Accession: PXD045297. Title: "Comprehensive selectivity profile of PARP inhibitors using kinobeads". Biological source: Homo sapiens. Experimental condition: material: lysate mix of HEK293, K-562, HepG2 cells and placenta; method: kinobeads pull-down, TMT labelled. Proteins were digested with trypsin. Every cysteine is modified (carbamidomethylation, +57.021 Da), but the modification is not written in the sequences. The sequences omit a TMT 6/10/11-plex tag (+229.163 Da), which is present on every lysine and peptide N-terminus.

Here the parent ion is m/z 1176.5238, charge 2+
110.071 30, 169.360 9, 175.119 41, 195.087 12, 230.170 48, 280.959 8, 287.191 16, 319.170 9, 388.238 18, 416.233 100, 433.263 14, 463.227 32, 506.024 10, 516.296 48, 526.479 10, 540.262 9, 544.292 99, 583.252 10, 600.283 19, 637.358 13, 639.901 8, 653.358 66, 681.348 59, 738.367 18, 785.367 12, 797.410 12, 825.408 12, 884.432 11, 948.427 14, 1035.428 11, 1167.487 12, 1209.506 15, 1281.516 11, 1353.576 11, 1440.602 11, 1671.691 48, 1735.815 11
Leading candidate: GEQHGSSSGSSSSYGQHGSGSR
ID confidence: high
Modified residues: only the fixed ones
Theoretical neutral mass: 2351.0325 Da
Cleavages seen: 15 of 21
Protein match: Hornerin (HRNR, Q86YZ3)
Protein's organism: Homo sapiens
Fragment annotation:
ion	m/z
Imm-H	110.071
y1	175.119
int HG	195.087
tag ion	230.170
b1	287.191
y3	319.170
a2	388.238
b2	416.233
y5	463.227
a3	516.296
b3	544.292
y6-NH3	583.252
y6	600.283
a4	653.358
b4	681.348
b5	738.367
y8	785.367
a6	797.410
b6	825.408
y9	948.427
y12	1209.506
y14	1353.576
y15	1440.602
y18	1671.691